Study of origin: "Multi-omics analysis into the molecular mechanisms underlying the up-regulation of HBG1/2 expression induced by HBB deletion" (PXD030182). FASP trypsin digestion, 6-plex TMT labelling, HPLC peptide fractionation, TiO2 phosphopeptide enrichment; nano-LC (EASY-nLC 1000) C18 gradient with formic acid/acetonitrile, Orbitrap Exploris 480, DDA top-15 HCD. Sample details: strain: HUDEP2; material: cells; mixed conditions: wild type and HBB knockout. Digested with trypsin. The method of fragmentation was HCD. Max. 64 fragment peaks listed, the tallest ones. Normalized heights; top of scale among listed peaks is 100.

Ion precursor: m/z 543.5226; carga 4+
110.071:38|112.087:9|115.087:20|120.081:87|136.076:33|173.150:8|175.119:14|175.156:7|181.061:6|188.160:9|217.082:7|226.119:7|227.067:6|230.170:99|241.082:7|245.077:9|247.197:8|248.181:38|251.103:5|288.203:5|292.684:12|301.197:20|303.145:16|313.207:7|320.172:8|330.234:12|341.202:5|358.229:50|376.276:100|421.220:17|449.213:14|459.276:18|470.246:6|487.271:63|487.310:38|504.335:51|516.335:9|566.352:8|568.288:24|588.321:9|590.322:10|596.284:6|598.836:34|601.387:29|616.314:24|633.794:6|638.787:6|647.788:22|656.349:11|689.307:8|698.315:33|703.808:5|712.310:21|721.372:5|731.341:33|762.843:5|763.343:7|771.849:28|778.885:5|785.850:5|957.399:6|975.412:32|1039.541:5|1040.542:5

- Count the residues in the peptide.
  Residues: 13.

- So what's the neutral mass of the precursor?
  2170.061 Da, the result of (m/z minus 1.00728) times 4.

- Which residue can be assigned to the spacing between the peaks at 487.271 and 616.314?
  The two peaks differ by 129.043; this matches glutamate (E), residue mass 129.043.

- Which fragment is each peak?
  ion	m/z
y1 +K(tmt)	376.276
y2 +Q	504.335
y3 +P	601.387
y3(2+)	301.197
y7(2+)	598.836
y8(2+) +D	656.349
b1 +(tmt)-Q	358.229
b2 +E	487.271
b3 +E	616.314
b4 +D	731.341
b6 +ED	975.412
b8(2+) +YR	647.788
b9(2+) +E	712.310
b10(2+) +F	785.850
y2-NH3	487.310
y3-NH3(2+)	292.684
y7-NH3(2+)	590.322
b2-NH3	470.246
b6-H2O	957.399
b8-H2O(2+)	638.787
a1	330.234
a2	459.276
a3	588.321
internal-ED-CO	217.082
internal-PQ	226.119
internal-ED-H2O	227.067
internal-ED	245.077
internal-YR	320.172
internal-YRE	449.213
internal-YREF	596.284
immonium R-NH3	112.087
immonium F	120.081
immonium Y	136.076
tag ion	230.170

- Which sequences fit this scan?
  - (tmt)-QEEDEDYREFPQK(tmt) (0.99)